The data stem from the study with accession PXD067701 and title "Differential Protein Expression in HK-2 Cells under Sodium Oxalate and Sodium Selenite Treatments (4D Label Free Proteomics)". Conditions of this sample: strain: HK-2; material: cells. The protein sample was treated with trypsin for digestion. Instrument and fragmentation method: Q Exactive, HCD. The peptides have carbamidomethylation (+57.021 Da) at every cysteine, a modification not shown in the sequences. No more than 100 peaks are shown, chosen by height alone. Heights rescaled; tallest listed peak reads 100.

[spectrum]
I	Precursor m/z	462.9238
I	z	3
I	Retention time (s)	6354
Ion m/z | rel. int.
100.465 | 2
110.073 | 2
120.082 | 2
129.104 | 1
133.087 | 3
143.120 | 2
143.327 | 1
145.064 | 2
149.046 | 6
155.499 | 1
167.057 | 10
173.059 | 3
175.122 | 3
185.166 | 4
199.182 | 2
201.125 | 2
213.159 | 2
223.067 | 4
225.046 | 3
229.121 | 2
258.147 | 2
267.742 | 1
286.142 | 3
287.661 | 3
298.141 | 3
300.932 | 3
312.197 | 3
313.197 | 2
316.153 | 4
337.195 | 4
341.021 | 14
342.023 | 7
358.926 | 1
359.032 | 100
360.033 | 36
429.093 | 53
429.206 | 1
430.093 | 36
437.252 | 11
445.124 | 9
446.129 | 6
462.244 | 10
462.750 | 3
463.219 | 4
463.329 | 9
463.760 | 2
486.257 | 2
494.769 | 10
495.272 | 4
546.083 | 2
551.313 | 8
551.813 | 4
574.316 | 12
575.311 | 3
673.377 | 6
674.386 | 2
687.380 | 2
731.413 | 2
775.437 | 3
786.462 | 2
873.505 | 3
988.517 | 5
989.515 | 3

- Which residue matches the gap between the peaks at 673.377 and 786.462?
  Gap: 113.085 | Match: leucine or isoleucine (L/I) | Residue mass: 113.084

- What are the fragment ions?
  * 574.316 = y(4)
* 437.252 = y(3)
* 494.769 = y(8)^2+
* 551.313 = y(9)^2+
* 673.377 = y(5)
* 988.517 = y(8)
* 316.153 = internal IDS
* 337.195 = y(5)^2+
* 495.272 = y(8)^2+ isotope
* 551.813 = y(9)^2+ isotope
* 173.059 = b(2)
* 286.142 = b(3)
* 287.661 = y(4)^2+
* 298.141 = internal IDS-H2O
* 175.122 = y(1)
* 873.505 = y(7)
* 989.515 = y(8) isotope
* 145.064 = a(2)
* 258.147 = a(3)
* 786.462 = y(6)
* 674.386 = y(5) isotope
* 486.257 = y(8)-NH3^2+
* 110.073 = immonium H

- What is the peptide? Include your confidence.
  DGLIDSLVHYVR (secure)

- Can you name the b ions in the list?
  b2 and b3.

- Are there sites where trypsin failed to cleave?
  No, none.

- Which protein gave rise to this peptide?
  Plakophilin-2 (PKP2, Q99959), residues 580 to 591.

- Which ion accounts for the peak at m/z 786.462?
  mz=786.462; ion=y(6); description=the last 6 residues (LVHYVR), charge 1+